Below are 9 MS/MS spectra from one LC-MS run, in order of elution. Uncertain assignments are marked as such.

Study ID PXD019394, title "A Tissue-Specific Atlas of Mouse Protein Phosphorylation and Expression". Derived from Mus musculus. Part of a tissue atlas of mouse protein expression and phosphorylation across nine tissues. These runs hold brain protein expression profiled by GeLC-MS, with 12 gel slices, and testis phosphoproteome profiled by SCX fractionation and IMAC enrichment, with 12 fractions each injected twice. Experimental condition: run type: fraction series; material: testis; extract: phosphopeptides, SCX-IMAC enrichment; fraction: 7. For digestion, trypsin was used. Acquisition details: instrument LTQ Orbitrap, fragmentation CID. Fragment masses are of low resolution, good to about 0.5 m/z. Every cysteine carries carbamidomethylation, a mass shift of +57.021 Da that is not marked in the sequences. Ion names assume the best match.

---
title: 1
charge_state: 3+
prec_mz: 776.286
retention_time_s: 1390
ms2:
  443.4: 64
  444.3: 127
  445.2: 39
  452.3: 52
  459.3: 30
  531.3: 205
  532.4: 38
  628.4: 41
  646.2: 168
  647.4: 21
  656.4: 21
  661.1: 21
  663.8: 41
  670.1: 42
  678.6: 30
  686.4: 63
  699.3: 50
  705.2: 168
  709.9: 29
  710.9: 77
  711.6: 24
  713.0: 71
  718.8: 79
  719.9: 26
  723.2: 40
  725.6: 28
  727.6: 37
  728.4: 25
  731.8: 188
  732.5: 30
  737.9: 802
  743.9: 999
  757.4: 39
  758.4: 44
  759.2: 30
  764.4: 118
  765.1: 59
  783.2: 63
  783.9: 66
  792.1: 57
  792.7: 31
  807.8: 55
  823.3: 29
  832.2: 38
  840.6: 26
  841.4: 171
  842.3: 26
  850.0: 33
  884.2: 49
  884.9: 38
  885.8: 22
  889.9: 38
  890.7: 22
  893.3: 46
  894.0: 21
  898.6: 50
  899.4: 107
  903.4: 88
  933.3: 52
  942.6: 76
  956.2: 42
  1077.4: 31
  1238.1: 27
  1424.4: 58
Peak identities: y4 (444.3) | y5 (531.3) | y6 (646.2) | y8 (903.4) | y15++ (807.8) | b4 (459.3) | b13 (1424.4) | y7-H2O (757.4) | b8-H2O (823.3) | b13-H3PO4++ (663.8) | b16-H3PO4++ (850.0) | b17-H3PO4++ (893.3) | b8 or b15++ (841.4) | y4 M+1 (445.2) | y5 M+1 (532.4) | y6 M+1 (647.4)
Top hit: RQSSSS[Phospho]AGDS[Phospho]DGEQEDSPATR - 0.45; alternatively RQSSS[Phospho]SAGDS[Phospho]DGEQEDSPATR - 0.25; alternatively RQSSS[Phospho]S[Phospho]AGDSDGEQEDSPATR - 0.10; alternatively RQSS[Phospho]SSAGDS[Phospho]DGEQEDSPATR - 0.05
The doubt is over which residue is modified.

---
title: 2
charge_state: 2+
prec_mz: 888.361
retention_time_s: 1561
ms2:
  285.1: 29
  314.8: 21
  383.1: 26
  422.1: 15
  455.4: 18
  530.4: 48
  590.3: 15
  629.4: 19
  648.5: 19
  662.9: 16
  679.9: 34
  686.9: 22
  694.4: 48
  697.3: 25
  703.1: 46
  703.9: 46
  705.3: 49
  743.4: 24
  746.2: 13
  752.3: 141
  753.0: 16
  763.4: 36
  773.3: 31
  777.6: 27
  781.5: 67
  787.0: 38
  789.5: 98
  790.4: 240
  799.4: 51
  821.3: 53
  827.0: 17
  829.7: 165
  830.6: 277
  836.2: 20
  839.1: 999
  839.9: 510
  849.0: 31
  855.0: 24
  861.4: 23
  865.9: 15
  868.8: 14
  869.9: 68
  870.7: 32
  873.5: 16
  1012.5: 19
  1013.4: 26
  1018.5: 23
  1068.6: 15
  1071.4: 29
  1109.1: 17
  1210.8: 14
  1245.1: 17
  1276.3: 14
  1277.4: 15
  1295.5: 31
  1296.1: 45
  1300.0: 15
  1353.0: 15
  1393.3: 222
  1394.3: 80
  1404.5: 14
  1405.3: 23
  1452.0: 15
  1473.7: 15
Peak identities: y12 (1296.1) | y13 (1393.3) | y13++ (697.3) | b3 (383.1) | b6 (705.3) | b14++ (752.3) | y13-H3PO4 (1295.5) | b3-H3PO4 (285.1) | b7-H3PO4 (694.4) | b14-H3PO4 (1405.3) | p-H3PO4++ (839.1) | y13 M+1 (1394.3)
Top hit: SKS[Phospho]PPKSPEEEGAVS[Phospho]S - 0.55; alternatively S[Phospho]KSPPKSPEEEGAVS[Phospho]S - 0.30; alternatively SKS[Phospho]PPKSPEEEGAVSS[Phospho] - 0.05; alternatively S[Phospho]KSPPKSPEEEGAVSS[Phospho] - 0.05
The doubt is over which residue is modified.

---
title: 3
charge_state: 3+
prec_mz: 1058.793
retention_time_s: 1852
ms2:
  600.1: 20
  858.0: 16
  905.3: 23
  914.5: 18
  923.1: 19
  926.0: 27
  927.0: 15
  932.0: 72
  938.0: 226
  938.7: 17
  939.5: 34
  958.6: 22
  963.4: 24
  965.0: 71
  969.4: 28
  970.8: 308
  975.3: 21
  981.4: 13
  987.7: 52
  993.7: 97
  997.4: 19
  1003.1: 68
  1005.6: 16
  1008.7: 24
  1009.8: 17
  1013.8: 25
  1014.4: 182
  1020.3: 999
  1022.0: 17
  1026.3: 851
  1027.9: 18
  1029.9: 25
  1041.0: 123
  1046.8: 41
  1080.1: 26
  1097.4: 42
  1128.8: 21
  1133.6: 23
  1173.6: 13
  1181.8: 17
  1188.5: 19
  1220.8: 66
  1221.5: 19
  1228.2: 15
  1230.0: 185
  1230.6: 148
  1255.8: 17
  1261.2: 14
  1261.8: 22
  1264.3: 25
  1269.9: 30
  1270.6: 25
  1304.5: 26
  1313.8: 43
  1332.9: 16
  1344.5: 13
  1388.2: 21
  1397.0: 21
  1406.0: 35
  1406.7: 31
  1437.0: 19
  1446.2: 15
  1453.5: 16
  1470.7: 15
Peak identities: y11 (969.4) | y19++ (939.5) | y26++ (1230.0) | y27++ (1313.8) | y29+++ (938.0) | b25++ (1261.8) | b9-H2O (963.4) | b27-H3PO4++ (1269.9) | y30+++ or y31-H3PO4+++ (970.8) | p-H3PO4+++ (1026.3)
Top hit: S[Phospho]PVGKS[Phospho]PPATGSAYGSSQKEESAASGGAAYSK - 0.90
Monoisotopic mass: 3173.3591 Da; Intensity explained: 39%

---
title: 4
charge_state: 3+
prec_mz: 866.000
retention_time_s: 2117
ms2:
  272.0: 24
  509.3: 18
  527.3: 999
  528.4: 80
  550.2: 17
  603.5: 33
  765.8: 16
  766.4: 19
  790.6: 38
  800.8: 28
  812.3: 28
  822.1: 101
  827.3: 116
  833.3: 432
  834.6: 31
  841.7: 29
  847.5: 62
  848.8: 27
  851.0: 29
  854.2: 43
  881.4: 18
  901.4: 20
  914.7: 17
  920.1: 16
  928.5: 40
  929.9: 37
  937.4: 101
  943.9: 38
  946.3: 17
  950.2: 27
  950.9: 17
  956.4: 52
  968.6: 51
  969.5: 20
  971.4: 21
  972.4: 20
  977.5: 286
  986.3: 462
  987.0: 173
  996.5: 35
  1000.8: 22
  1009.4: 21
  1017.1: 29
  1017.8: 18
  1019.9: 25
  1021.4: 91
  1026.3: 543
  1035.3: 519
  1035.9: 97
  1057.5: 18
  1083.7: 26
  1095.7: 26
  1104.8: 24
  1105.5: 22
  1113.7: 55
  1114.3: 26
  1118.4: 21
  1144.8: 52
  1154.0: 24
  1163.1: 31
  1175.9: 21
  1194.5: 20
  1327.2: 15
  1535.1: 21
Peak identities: y2 (272.0) | y5 (527.3) | b8 (956.4) | y9-H3PO4 (881.4) | y10-H3PO4 (968.6) | b16-H3PO4++ (901.4) | b17-H3PO4++ (929.9) | b18-H3PO4++ (986.3) | b18-H2O++ (1026.3) | b20-H2O++ (1118.4) | b21-H3PO4++ (1114.3) | b21-H2O++ (1154.0) | b18++ or b19-H3PO4++ (1035.3) | p-H3PO4+++ (833.3) | y5 M+1 (528.4) | y10-H3PO4 M+1 (969.5)
Top hit: KS[Phospho]NCLGTDEDSQDSS[Phospho]DGIPSAPR - 0.45; alternatively KS[Phospho]NCLGTDEDSQDS[Phospho]SDGIPSAPR - 0.20; alternatively KSNCLGT[Phospho]DEDSQDSS[Phospho]DGIPSAPR - 0.15; alternatively KSNCLGT[Phospho]DEDSQDS[Phospho]SDGIPSAPR - 0.10; alternatively something else - 0.10
The doubt is over which residue is modified.

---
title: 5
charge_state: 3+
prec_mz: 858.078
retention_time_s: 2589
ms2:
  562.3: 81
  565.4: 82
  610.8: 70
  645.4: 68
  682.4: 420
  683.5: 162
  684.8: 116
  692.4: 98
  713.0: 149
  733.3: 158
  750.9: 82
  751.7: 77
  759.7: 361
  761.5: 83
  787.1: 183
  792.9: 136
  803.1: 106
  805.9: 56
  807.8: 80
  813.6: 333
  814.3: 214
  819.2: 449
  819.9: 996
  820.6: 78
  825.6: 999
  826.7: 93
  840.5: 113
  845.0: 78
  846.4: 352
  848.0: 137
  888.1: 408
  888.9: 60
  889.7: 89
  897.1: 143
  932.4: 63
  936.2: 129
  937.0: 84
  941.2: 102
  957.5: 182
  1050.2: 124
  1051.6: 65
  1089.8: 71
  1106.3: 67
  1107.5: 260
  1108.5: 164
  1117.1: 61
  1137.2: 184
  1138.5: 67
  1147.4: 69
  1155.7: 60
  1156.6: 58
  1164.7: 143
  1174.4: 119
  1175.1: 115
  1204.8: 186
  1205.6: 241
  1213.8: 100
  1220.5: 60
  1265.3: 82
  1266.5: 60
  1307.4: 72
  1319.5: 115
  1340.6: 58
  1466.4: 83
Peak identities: y6 (682.4) | y8 (936.2) | y9 (1050.2) | y10 (1107.5) | y11 (1220.5) | y11++ (610.8) | y12 (1307.4) | y14++ (759.7) | y17++ (941.2) | y22++ (1174.4) | b7 (692.4) | b9 (888.1) | b12 (1265.3) | b14++ (733.3) | b16++ (819.2) | y12-H2O++ (645.4) | b10-H3PO4 (957.5) | b15-H3PO4++ (713.0) | b17-H3PO4++ (813.6) | b18-H3PO4++ (897.1) | b18-H2O++ (937.0) | p-H3PO4+++ (825.6) | y6 M+1 (683.5) | b9 M+1 (888.9) | y10 M+1 (1108.5)
Top hit: KPPPTGNPVS[Phospho]PLSLGNSS[Phospho]PPNQVK - 0.85; alternatively KPPPTGNPVSPLS[Phospho]LGNSS[Phospho]PPNQVK - 0.05
The doubt is over which residue is modified.
Monoisotopic mass: 2571.2135 Da; Intensity explained: 51%

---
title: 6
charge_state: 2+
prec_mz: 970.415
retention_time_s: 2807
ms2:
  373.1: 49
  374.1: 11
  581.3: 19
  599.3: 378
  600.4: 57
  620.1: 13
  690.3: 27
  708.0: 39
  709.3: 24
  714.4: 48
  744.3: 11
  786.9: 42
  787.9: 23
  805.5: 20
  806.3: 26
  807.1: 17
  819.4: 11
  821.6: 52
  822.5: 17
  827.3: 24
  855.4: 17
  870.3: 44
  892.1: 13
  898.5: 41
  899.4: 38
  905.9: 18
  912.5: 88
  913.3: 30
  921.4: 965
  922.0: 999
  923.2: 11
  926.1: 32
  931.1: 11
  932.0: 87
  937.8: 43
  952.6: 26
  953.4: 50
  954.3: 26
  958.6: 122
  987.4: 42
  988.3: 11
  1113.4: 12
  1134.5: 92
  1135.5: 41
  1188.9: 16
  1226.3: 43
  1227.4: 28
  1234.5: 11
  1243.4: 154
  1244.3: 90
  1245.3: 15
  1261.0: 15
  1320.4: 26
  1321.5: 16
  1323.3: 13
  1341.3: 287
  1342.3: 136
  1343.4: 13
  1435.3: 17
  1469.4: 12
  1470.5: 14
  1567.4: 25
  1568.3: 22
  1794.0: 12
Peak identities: y3 (373.1) | y5 (599.3) | y6 (714.4) | y7 (827.3) | y8 (987.4) | y9 (1134.5) | y11 (1320.4) | y13++ (786.9) | y14++ (870.3) | b7 (806.3) | b8 (953.4) | b10 (1226.3) | b11 (1341.3) | b13 (1567.4) | y12-H2O++ (709.3) | y14-H3PO4++ (821.6) | b6-NH3 (690.3) | b8-H3PO4 (855.4) | b11-H3PO4 (1243.4) | p-H3PO4++ (921.4) | y3 M+1 (374.1) | y5 M+1 (600.4) | b7 M+1 (807.1) | b8 M+1 (954.3) | y8 M+1 (988.3) | y9 M+1 (1135.5) | b10 M+1 (1227.4) | b11-H3PO4 M+1 (1244.3) | y11 M+1 (1321.5) | b11 M+1 (1342.3) | b13 M+1 (1568.3)
Top hit: SIS[Phospho]HDSVFCLDPEPEK - 0.95
Monoisotopic mass: 1938.8071 Da; Intensity explained: 61%

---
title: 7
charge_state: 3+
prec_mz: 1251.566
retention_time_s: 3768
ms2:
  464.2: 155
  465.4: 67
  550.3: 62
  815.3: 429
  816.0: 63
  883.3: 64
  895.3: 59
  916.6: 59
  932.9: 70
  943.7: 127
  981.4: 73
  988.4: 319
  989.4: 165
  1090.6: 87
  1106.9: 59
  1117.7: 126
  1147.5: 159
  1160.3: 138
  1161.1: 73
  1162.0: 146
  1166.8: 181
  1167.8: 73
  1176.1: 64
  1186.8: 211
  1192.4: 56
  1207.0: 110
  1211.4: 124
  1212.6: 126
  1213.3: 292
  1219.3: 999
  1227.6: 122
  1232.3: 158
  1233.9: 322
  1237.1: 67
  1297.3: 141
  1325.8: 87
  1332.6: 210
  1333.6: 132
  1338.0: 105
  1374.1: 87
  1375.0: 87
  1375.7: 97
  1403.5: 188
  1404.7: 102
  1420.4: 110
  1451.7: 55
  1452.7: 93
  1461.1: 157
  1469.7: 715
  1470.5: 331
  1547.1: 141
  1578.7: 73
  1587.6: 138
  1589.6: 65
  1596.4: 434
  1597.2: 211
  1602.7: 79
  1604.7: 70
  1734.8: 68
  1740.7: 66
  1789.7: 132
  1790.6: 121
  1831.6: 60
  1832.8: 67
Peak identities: y4 (550.3) | y8 (988.4) | y13 (1403.5) | y16 (1734.8) | y17++ (916.6) | y25++ (1338.0) | y27++ (1469.7) | y29++ (1596.4) | b6 (815.3) | b13 (1604.7) | b21++ (1211.4) | b23++ (1297.3) | b29++ (1602.7) | b32++ (1789.7) | b4-H3PO4 (464.2) | b7-NH3 (895.3) | b8-H3PO4 (981.4) | b21-H3PO4++ (1162.0) | b25-H2O++ (1374.1) | b32-H3PO4++ (1740.7) | y12 or b24++ (1332.6) | y27-NH3++ or y27-H2O++ (1461.1) | p-H3PO4+++ (1219.3) | y8 M+1 (989.4) | y13 M+1 (1404.7)
Top hit: [Gln->pyro-Glu]-QRLT[Phospho]PRPS[Phospho]PSPMIESTPMSIAGDATPLLDEMDR - 0.30; alternatively [Gln->pyro-Glu]-QRLT[Phospho]PRPSPS[Phospho]PMIESTPMSIAGDATPLLDEMDR - 0.20; alternatively [Gln->pyro-Glu]-QRLTPRPS[Phospho]PS[Phospho]PMIESTPMSIAGDATPLLDEMDR - 0.10; alternatively [Gln->pyro-Glu]-QRLT[Phospho]PRPSPSPMIES[Phospho]TPMSIAGDATPLLDEMDR - 0.05; alternatively something else - 0.35
The doubt is over which residue is modified.

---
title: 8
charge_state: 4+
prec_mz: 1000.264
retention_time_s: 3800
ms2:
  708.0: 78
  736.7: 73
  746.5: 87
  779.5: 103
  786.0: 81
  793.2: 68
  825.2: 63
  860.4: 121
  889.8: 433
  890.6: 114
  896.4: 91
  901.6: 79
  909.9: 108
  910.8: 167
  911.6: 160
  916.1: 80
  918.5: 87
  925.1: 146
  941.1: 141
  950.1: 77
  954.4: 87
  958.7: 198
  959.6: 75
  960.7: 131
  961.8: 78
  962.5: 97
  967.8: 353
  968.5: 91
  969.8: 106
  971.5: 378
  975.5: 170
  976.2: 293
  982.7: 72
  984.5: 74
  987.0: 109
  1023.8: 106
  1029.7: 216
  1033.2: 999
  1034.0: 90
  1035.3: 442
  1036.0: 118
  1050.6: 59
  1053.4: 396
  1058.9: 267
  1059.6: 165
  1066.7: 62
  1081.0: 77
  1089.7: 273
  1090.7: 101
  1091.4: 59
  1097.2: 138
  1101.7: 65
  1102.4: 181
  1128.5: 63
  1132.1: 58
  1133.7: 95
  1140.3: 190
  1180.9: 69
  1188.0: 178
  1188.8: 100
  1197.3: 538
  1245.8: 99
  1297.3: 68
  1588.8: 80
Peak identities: y16++ (889.8) | y17++ (925.1) | y19++ (1033.2) | y20++ (1089.7) | y21++ (1140.3) | y22++ (1197.3) | y24++ (1297.3) | y29+++ (1035.3) | b16++ (860.4) | b18++ (967.8) | y8-NH3 (962.5) | b15-NH3 (1588.8) | b18-H3PO4++ (918.5) | b20-H2O++ (1066.7)
Top hit: S[Phospho]TSLLELAPKPTSSINTIDTAPLSSVDSLINKFDSQK - 0.40; alternatively STS[Phospho]LLELAPKPTSSINTIDTAPLSSVDSLINKFDSQK - 0.25; alternatively ST[Phospho]SLLELAPKPTSSINTIDTAPLSSVDSLINKFDSQK - 0.10; alternatively STSLLELAPKPTS[Phospho]SINTIDTAPLSSVDSLINKFDSQK - 0.05; alternatively something else - 0.20
The doubt is over which residue is modified.

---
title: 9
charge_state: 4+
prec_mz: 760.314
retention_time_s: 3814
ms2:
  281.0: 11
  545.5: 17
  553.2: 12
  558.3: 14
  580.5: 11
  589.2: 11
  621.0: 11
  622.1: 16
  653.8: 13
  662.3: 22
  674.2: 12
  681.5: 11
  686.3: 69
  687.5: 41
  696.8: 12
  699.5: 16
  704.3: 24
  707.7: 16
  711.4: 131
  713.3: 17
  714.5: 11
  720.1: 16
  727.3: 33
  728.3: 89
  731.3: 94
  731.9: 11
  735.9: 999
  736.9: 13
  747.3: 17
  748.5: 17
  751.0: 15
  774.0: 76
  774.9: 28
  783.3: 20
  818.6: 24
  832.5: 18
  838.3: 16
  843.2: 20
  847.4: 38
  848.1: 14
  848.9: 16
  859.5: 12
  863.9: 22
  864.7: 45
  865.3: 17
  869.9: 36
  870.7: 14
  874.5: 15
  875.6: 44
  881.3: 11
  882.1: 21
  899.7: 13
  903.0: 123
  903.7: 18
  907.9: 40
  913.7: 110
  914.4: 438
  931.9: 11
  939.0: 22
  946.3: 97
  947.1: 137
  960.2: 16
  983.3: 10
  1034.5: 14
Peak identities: y18++ (947.1) | y19+++ (686.3) | b13++ (731.3) | b15++ (818.6) | p-H3PO4++++ (735.9)
Top hit: DENGTS[Phospho]VAEYPMSSSQS[Phospho]HKGVDVNAAVV - 0.20; alternatively DENGTS[Phospho]VAEYPMSSS[Phospho]QSHKGVDVNAAVV - 0.15; alternatively DENGT[Phospho]SVAEYPMSSSQS[Phospho]HKGVDVNAAVV - 0.15; alternatively DENGT[Phospho]SVAEYPMSSS[Phospho]QSHKGVDVNAAVV - 0.10; alternatively something else - 0.40
The doubt is over which residue is modified.